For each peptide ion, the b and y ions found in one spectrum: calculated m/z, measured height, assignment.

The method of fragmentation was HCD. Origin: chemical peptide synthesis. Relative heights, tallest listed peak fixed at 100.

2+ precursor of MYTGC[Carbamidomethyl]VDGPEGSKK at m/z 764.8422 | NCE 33
-----
147.113 | 16 = y1+
275.208 | 7 = y2+
295.111 | 49 = b2+
362.240 | 6 = y3+
396.159 | 20 = b3+
419.261 | 24 = y4+
453.180 | 4 = b4+
538.756 | 11 = y10++
548.304 | 2 = y5+
567.266 | 19 = y11++
613.211 | 4 = b5+
617.790 | 61 = y12++
645.357 | 15 = y6+
699.322 | 26 = y13++
702.378 | 100 = y7+
712.279 | 2 = b6+
817.405 | 62 = y8+
827.306 | 6 = b7+
916.473 | 37 = y9+
1076.504 | 19 = y10+
1133.526 | 54 = y11+
1234.573 | 68 = y12+
1397.637 | 7 = y13+
-----

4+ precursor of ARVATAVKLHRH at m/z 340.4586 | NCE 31
-----
156.077 | 36 = y1+
225.122 | 5 = y3++
228.146 | 100 = b2+
250.153 | 4 = b5++
263.833 | 2 = y6+++
281.664 | 11 = y4++
287.512 | 6 = y7+++
312.178 | 36 = y2+
321.195 | 1 = y8+++
327.214 | 91 = b3+
345.712 | 61 = y5++
395.246 | 48 = y6++
398.251 | 77 = b4+
399.253 | 18 = b8++
401.919 | 8 = b11+++
430.764 | 45 = y7++
449.237 | 70 = y3+
481.288 | 43 = y8++
499.299 | 18 = b5+
516.807 | 2 = y9++
524.325 | 3 = b10++
562.321 | 91 = y4+
570.336 | 9 = b6+
669.404 | 2 = b7+
690.416 | 43 = y5+
789.484 | 8 = y6+
860.521 | 3 = y7+
-----

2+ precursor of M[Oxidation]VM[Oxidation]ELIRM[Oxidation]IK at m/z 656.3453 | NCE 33
-----
147.113 | 100 = y1+
247.111 | 96 = b2+
260.197 | 24 = y2+
394.146 | 46 = b3+
407.232 | 20 = y3+
453.233 | 41 = b7++
459.776 | 9 = y7++
523.189 | 35 = b4+
526.750 | 28 = b8++
533.293 | 65 = y8++
563.333 | 72 = y4+
582.828 | 28 = y9++
636.273 | 17 = b5+
676.417 | 72 = y5+
789.502 | 46 = y6+
905.458 | 13 = b7+
918.544 | 89 = y7+
1065.579 | 63 = y8+
1164.648 | 9 = y9+
1165.578 | 9 = b9+
-----

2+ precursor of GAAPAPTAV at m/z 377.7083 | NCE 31
-----
118.086 | 100 = y1+
129.066 | 73 = b2+
189.123 | 35 = y2+
200.103 | 20 = b3+
290.171 | 8 = y3+
297.156 | 26 = b4+
368.193 | 25 = b5+
387.224 | 49 = y4+
458.261 | 5 = y5+
465.246 | 5 = b6+
555.314 | 4 = y6+
566.293 | 10 = b7+
-----

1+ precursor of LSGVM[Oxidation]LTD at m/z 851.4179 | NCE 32
-----
201.123 | 11 = b2+
235.092 | 23 = y2+
258.145 | 29 = b3+
357.213 | 55 = b4+
495.212 | 42 = y4+
504.249 | 100 = b5+
617.333 | 19 = b6+
718.380 | 9 = b7+
-----

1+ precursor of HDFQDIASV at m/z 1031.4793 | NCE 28
-----
253.093 | 33 = b2+
400.162 | 18 = b3+
528.220 | 31 = b4+
643.247 | 100 = b5+
756.331 | 79 = b6+
827.368 | 75 = b7+
914.400 | 30 = b8+
-----

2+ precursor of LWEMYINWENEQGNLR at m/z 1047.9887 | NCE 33
-----
175.119 | 13 = y1+
288.203 | 8 = y2+
300.171 | 56 = b2+
402.246 | 2 = y3+
429.213 | 59 = b3+
459.267 | 21 = y4+
560.254 | 9 = b4+
587.326 | 19 = y5+
716.369 | 11 = y6+
723.317 | 10 = b5+
830.411 | 37 = y7+
836.401 | 2 = b6+
959.454 | 54 = y8+
1136.523 | 2 = b8+
1145.533 | 47 = y9+
1259.576 | 100 = y10+
1372.660 | 51 = y11+
1535.724 | 27 = y12+
1666.764 | 11 = y13+
1795.807 | 6 = y14+
-----

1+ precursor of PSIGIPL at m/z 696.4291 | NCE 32
-----
185.092 | 30 = b2+
229.155 | 79 = y2+
298.176 | 100 = b3+
342.239 | 31 = y3+
355.198 | 62 = b4+
399.260 | 40 = y4+
468.282 | 43 = b5+
512.344 | 12 = y5+
565.334 | 18 = b6+
-----

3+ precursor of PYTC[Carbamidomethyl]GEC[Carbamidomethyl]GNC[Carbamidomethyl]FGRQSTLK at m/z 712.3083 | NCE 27
-----
147.113 | 7 = y1+
261.123 | 30 = b2+
362.171 | 11 = b3+
714.330 | 7 = y12++
807.362 | 22 = y14++
887.377 | 30 = y15++
937.901 | 100 = y16++
1019.432 | 30 = y17++
-----

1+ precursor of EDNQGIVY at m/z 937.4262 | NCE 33
-----
182.081 | 3 = y1+
245.077 | 12 = b2+
281.150 | 14 = y2+
359.120 | 22 = b3+
487.178 | 26 = b4+
544.200 | 100 = b5+
657.284 | 37 = b6+
756.352 | 8 = b7+
-----

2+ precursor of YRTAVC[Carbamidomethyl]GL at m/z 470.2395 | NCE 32
-----
132.102 | 55 = y1+
189.123 | 51 = y2+
320.172 | 9 = b2+
349.154 | 28 = y3+
421.219 | 5 = b3+
448.222 | 5 = y4+
492.257 | 42 = b4+
591.325 | 100 = b5+
751.356 | 43 = b6+
808.377 | 53 = b7+
-----

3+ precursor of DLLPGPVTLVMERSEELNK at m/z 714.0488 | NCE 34
-----
147.113 | 15 = y1+
229.118 | 87 = b2+
261.156 | 16 = y2+
342.202 | 10 = b3+
374.240 | 8 = y3+
503.282 | 4 = y4+
568.274 | 2 = y9++
617.808 | 3 = y10++
674.350 | 4 = y11++
719.357 | 2 = y6+
724.874 | 23 = y12++
774.409 | 7 = y13++
822.935 | 25 = y14++
851.446 | 38 = y15++
875.458 | 5 = y7+
899.972 | 100 = y16++
956.514 | 5 = y17++
1004.501 | 4 = y8+
1135.541 | 9 = y9+
1234.610 | 9 = y10+
1347.694 | 4 = y11+
1448.741 | 3 = y12+
-----

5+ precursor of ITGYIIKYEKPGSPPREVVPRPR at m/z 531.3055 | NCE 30
-----
215.139 | 38 = b2+
362.235 | 4 = y6++
435.224 | 12 = b4+
481.944 | 100 = y13+++
524.642 | 25 = y14+++
548.308 | 4 = b5+
567.657 | 12 = y15+++
601.859 | 4 = y10++
622.011 | 71 = y16+++
645.375 | 4 = y11++
664.709 | 67 = y17+++
673.886 | 8 = y12++
702.404 | 50 = y18+++
722.413 | 75 = y13++
740.099 | 29 = y19+++
786.460 | 4 = y14++
794.453 | 8 = y20+++
932.513 | 8 = y16++
-----